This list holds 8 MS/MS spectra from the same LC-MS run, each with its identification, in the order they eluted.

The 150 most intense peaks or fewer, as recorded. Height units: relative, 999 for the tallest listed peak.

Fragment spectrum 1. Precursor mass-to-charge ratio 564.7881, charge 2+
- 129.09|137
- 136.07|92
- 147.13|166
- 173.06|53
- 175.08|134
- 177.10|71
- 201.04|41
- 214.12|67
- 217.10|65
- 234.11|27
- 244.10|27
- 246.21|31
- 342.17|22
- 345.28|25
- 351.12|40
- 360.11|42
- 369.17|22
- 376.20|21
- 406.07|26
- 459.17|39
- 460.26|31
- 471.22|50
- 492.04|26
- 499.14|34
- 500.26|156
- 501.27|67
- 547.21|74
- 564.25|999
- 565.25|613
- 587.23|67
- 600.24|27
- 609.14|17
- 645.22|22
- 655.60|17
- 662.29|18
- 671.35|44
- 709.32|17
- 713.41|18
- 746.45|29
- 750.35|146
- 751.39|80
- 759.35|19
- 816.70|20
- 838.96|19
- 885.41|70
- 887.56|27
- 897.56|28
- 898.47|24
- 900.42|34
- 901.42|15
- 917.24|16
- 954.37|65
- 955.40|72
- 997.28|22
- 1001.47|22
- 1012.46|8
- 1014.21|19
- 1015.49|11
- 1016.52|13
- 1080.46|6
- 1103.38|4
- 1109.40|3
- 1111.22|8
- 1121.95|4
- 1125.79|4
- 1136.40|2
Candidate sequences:
1. SSGFYQNVVK, confident, 99%
Annotated peaks:
| m/z | ion |
|---|---|
| 147.13 | y1 |
| 246.21 | y2 |
| 345.28 | y3 |
| 459.17 | y4 |
| 587.23 | y5 |
| 750.35 | y6 |
| 954.37 | y8 |
| 175.08 | b2 |
| 129.09 | y1-H2O |
| 351.12 | a4 |
| 136.07 | Y immonium |
| 751.39 | y6+i |

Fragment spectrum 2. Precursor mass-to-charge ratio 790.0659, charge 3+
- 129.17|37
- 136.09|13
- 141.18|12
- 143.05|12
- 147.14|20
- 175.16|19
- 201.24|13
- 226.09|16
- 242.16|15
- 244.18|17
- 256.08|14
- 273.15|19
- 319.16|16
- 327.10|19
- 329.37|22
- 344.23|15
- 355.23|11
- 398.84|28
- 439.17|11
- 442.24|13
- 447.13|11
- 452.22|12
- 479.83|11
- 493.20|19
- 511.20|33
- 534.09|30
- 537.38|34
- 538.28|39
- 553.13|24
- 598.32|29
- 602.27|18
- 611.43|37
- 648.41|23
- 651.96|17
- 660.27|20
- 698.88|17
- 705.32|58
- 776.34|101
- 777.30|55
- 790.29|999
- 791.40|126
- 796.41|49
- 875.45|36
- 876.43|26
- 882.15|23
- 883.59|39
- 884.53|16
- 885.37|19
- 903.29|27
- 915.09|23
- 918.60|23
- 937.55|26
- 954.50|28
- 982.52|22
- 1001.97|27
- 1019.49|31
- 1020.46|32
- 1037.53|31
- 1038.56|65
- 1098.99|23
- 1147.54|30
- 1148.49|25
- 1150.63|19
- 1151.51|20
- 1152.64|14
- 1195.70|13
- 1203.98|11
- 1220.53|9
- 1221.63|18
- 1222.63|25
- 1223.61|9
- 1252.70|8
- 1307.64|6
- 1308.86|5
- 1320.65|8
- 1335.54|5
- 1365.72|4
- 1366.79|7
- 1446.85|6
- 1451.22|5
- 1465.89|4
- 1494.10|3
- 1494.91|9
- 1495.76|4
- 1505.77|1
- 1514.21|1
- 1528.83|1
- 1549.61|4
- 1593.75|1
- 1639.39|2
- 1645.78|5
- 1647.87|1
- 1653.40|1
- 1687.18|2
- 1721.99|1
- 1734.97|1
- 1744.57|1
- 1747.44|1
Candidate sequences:
1. SLTVHPDSVTIASGQVAGNSQDGK, confident, 98%
Annotated peaks:
| m/z | ion |
|---|---|
| 147.14 | y1 |
| 319.16 | y3 |
| 447.13 | y4 |
| 534.09 | y5 |
| 648.41 | y6 |
| 705.32 | y7 |
| 776.34 | y8 |
| 875.45 | y9 |
| 1147.54 | y12 |
| 538.28 | b5 |
| 1037.53 | b10 |
| 1150.63 | b11 |
| 1221.63 | b12 |
| 611.43 | b12(2+) |
| 1365.72 | b14 |
| 129.17 | y1-H2O |
| 1019.49 | b10-H2O |
| 1645.78 | b17-H2O |
| 777.30 | y8+i |
| 876.43 | y9+i |
| 1148.49 | y12+i |

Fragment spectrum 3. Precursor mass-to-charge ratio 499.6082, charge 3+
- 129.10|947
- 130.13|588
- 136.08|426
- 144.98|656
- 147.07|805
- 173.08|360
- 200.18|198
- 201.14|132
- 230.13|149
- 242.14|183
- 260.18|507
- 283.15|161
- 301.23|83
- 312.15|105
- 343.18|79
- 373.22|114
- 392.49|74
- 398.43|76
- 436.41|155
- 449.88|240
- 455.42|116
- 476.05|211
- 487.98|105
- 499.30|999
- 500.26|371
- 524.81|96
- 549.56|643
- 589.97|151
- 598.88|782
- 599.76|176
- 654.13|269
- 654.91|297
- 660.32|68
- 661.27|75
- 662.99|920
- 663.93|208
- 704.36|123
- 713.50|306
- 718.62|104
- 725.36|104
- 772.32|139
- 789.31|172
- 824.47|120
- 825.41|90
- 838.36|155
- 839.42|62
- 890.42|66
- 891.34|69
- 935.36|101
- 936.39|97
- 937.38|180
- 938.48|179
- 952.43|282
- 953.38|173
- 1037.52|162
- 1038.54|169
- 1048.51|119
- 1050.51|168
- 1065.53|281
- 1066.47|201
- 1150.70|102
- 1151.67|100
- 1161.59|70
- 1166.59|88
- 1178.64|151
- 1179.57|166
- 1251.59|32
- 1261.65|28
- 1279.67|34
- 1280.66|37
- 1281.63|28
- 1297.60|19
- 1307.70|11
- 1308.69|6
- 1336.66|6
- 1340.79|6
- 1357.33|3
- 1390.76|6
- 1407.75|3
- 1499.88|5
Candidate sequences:
1. ATQVFREEYLLK, confident, 99%
Annotated peaks:
| m/z | ion |
|---|---|
| 147.07 | y1 |
| 260.18 | y2 |
| 373.22 | y3 |
| 549.56 | y8(2+) |
| 598.88 | y9(2+) |
| 662.99 | y10(2+) |
| 713.50 | y11(2+) |
| 173.08 | b2 |
| 301.23 | b3 |
| 129.10 | y1-H2O |
| 242.14 | y2-H2O |
| 589.97 | y9-H2O(2+) |
| 704.36 | y11-H2O(2+) |
| 283.15 | b3-H2O |
| 343.18 | b6-H2O(2+) |
| 144.98 | a2 |
| 476.05 | y7(2+) or y11(3+) |
| 136.08 | Y immonium |

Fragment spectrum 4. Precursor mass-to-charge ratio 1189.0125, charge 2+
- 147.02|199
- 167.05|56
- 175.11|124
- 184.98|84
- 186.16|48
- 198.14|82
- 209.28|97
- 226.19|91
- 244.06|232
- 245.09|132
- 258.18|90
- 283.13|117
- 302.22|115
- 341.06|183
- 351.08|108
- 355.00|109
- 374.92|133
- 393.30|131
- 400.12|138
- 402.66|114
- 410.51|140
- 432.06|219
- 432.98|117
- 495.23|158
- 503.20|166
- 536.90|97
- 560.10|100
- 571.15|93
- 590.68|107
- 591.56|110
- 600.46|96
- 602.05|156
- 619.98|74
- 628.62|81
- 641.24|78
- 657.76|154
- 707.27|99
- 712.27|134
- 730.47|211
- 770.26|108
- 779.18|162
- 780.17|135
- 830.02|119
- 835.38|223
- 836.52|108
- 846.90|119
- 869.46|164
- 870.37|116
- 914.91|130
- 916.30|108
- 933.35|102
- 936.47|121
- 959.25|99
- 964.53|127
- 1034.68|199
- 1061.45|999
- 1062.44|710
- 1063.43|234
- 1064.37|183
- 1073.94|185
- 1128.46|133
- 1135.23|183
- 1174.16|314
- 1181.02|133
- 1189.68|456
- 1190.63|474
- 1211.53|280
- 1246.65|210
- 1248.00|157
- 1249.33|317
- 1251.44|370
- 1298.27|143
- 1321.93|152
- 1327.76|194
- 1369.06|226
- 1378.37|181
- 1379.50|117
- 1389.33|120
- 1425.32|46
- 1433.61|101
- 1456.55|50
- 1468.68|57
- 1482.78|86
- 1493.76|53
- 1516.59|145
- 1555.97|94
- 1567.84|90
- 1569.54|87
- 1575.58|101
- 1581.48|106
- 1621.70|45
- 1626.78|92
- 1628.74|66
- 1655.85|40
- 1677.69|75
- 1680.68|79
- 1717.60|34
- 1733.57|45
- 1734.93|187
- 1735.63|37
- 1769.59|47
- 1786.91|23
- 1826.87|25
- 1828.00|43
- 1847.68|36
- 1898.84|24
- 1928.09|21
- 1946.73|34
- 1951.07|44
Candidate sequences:
1. MENGVLGNALEGMPEDEEEGEK, probable, 90%
Annotated peaks:
| m/z | ion |
|---|---|
| 147.02 | y1 |
| 835.38 | y7 |
| 1061.45 | y9 |
| 1249.33 | y11 |
| 1378.37 | y12 |
| 1733.57 | y16 |
| 374.92 | b3 |
| 432.06 | b4 |
| 1128.46 | b11 |
| 1786.91 | b17 |
| 869.46 | b9-NH3 |
| 1769.59 | b17-NH3 |
| 1898.84 | b18-NH3 |
| 503.20 | a5 |
| 964.53 | y8 or y18-H2O(2+) |
| 836.52 | y7+i |
| 870.37 | b9-NH3+i |
| 1062.44 | y9+i |
| 1379.50 | y12+i |

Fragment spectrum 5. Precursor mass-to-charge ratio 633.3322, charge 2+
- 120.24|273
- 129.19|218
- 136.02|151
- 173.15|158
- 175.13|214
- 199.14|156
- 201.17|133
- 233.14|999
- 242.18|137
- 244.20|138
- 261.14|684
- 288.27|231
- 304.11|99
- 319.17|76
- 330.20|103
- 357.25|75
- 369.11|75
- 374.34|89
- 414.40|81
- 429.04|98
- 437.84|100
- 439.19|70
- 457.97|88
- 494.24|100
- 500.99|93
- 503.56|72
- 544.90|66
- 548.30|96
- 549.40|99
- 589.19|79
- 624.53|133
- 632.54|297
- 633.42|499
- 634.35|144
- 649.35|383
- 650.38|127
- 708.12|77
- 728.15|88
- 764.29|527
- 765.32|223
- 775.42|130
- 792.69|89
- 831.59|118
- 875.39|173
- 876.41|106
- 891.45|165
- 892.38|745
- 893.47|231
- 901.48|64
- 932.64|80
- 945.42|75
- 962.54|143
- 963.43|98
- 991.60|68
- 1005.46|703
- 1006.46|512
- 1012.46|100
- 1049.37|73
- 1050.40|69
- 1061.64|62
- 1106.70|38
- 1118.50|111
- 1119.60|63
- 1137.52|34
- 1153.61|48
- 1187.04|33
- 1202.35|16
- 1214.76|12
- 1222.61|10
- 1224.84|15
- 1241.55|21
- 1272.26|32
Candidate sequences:
1. FLLQDTMELR, confident, 99%
Annotated peaks:
| m/z | ion |
|---|---|
| 175.13 | y1 |
| 288.27 | y2 |
| 548.30 | y4 |
| 649.35 | y5 |
| 764.29 | y6 |
| 892.38 | y7 |
| 1005.46 | y8 |
| 1118.50 | y9 |
| 261.14 | b2 |
| 374.34 | b3 |
| 875.39 | y7-NH3 |
| 437.84 | y7-H2O(2+) |
| 494.24 | y8-H2O(2+) |
| 357.25 | b3-NH3 |
| 233.14 | a2 |
| 624.53 | p-H2O(2+) |
| 650.38 | y5+i |
| 765.32 | y6+i |
| 876.41 | y7-NH3+i |
| 893.47 | y7+i |
| 1006.46 | y8+i |
| 1119.60 | y9+i |

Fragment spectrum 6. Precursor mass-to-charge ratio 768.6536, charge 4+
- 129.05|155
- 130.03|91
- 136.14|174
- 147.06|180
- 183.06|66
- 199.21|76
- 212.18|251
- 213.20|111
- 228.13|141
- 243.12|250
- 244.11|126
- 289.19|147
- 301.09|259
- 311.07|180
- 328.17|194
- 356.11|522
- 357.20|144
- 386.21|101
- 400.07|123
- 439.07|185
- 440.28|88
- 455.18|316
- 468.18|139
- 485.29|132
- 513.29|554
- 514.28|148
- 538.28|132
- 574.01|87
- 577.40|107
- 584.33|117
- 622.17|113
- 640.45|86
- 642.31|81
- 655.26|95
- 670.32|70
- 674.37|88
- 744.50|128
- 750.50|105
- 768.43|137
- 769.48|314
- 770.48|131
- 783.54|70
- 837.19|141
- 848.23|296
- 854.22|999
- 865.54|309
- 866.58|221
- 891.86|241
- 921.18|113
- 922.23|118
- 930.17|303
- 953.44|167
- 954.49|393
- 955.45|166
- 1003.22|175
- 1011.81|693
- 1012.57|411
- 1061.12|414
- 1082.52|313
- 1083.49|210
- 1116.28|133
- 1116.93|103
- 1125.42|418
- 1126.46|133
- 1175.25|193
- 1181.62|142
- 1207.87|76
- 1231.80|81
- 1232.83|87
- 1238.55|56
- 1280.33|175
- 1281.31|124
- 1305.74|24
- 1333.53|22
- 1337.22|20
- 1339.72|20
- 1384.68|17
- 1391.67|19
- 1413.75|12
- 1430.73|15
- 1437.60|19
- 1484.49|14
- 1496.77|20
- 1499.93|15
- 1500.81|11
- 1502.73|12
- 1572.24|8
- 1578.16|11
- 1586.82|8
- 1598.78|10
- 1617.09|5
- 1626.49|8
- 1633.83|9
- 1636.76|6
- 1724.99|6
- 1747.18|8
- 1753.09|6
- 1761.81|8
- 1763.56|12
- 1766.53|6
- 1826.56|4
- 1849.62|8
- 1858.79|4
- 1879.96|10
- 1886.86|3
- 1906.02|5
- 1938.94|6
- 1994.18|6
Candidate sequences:
1. VGDQLPNVQVYEGGPGNKVNIRDLFTNK, probable, 90%
Annotated peaks:
| m/z | ion |
|---|---|
| 147.06 | y1 |
| 622.17 | y5 |
| 674.37 | y11(2+) |
| 837.19 | y15(2+) |
| 865.54 | y16(2+) |
| 577.40 | y16(3+) |
| 930.17 | y17(2+) |
| 1011.81 | y18(2+) |
| 1061.12 | y19(2+) |
| 1125.42 | y20(2+) |
| 750.50 | y20(3+) |
| 783.54 | y21(3+) |
| 1231.80 | y22(2+) |
| 1280.33 | y23(2+) |
| 891.86 | y24(3+) |
| 400.07 | b4 |
| 513.29 | b5 |
| 243.12 | y2-H2O |
| 921.18 | y17-H2O(2+) |
| 1116.28 | y20-H2O(2+) |
| 485.29 | a5 |
| 129.05 | a2 or y1-H2O |
| 854.22 | y23(3+) or b17-H2O(2+) |
| 136.14 | Y immonium |
| 514.28 | b5+i |

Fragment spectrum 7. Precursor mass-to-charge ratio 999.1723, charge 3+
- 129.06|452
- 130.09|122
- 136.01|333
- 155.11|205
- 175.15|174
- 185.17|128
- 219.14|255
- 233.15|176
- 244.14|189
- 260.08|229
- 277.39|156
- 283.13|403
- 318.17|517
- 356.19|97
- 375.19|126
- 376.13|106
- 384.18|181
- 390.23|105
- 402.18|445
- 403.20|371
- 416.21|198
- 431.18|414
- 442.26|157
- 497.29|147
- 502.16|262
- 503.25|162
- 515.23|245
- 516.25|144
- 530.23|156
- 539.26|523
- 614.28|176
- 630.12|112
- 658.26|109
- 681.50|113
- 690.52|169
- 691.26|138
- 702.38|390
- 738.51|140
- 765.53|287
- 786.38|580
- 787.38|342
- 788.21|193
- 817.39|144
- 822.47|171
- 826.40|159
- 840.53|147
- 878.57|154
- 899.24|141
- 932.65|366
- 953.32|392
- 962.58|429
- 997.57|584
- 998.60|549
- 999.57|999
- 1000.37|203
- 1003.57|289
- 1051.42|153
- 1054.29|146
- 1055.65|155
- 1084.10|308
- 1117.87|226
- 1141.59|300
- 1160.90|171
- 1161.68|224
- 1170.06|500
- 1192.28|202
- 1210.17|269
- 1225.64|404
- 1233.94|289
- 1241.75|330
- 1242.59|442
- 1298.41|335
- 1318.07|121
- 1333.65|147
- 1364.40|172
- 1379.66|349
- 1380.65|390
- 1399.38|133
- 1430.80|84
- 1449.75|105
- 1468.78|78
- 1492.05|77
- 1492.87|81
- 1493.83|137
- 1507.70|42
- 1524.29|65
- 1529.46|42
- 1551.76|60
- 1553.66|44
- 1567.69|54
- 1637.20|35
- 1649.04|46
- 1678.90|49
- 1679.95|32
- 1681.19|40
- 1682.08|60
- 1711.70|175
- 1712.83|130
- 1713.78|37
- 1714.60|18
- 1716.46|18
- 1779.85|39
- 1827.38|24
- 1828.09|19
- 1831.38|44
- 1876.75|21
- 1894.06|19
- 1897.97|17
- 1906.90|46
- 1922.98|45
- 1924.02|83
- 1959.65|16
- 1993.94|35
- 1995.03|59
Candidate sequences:
1. GPYLVQGDGSVPFWIHTGNAIPSADQIR, confident, 99%
Annotated peaks:
| m/z | ion |
|---|---|
| 175.15 | y1 |
| 416.21 | y3 |
| 786.38 | y7 |
| 1141.59 | y11 |
| 1242.59 | y12 |
| 1379.66 | y13 |
| 690.52 | y13(2+) |
| 1492.87 | y14 |
| 1678.90 | y15 |
| 1922.98 | y17 |
| 1170.06 | y22(2+) |
| 1233.94 | y23(2+) |
| 155.11 | b2 |
| 318.17 | b3 |
| 431.18 | b4 |
| 530.23 | b5 |
| 658.26 | b6 |
| 136.01 | Y immonium |
| 787.38 | y7+i |
| 1679.95 | y15+i |

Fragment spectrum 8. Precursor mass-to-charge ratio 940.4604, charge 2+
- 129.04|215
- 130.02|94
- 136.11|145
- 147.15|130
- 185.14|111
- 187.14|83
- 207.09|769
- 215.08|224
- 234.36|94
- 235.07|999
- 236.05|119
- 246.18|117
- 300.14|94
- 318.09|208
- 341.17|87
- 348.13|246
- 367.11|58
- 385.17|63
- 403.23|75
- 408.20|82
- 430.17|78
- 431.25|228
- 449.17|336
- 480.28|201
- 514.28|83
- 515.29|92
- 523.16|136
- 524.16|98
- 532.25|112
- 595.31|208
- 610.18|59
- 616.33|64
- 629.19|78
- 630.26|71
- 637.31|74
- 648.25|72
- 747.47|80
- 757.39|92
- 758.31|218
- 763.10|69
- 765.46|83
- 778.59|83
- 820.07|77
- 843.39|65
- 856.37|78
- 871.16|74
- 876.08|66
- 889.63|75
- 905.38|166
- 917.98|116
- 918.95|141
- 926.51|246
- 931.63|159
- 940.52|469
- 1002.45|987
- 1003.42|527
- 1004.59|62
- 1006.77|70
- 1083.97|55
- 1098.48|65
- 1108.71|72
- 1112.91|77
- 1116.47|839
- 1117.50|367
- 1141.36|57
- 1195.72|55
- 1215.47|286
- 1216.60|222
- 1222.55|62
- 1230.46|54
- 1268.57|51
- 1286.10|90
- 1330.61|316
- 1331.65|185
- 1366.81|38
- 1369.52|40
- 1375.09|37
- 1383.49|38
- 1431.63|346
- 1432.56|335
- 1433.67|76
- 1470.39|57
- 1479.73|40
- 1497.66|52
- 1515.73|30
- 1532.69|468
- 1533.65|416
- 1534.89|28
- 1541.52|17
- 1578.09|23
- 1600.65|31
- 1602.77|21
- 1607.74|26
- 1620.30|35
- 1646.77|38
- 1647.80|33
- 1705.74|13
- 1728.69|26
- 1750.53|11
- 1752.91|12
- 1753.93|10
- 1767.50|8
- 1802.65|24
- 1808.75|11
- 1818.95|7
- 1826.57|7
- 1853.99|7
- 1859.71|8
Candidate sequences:
1. SFITTDVNPFYDSFVK, confident, 99%
Annotated peaks:
| m/z | ion |
|---|---|
| 147.15 | y1 |
| 246.18 | y2 |
| 480.28 | y4 |
| 595.31 | y5 |
| 758.31 | y6 |
| 905.38 | y7 |
| 1002.45 | y8 |
| 1116.47 | y9 |
| 1215.47 | y10 |
| 1330.61 | y11 |
| 1431.63 | y12 |
| 1532.69 | y13 |
| 235.07 | b2 |
| 348.13 | b3 |
| 449.17 | b4 |
| 129.04 | y1-H2O |
| 1098.48 | y9-H2O |
| 1515.73 | y13-NH3 |
| 431.25 | b4-H2O |
| 532.25 | b5-H2O |
| 648.25 | b6-NH3 |
| 1268.57 | b11-NH3 |
| 1383.49 | b12-NH3 |
| 207.09 | a2 |
| 637.31 | a6 |
| 931.63 | p-H2O(2+) |
| 136.11 | Y immonium |
| 1003.42 | y8+i |
| 1117.50 | y9+i |
| 1216.60 | y10+i |
| 1331.65 | y11+i |
| 1432.56 | y12+i |
| 1533.65 | y13+i |

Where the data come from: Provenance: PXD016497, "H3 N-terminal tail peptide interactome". Sampled organism(s): Xenopus laevis. The sample was digested using trypsin. MS2 spectra: HCD, acquired on Orbitrap Fusion. Expect fragment mass errors of up to 0.5 m/z.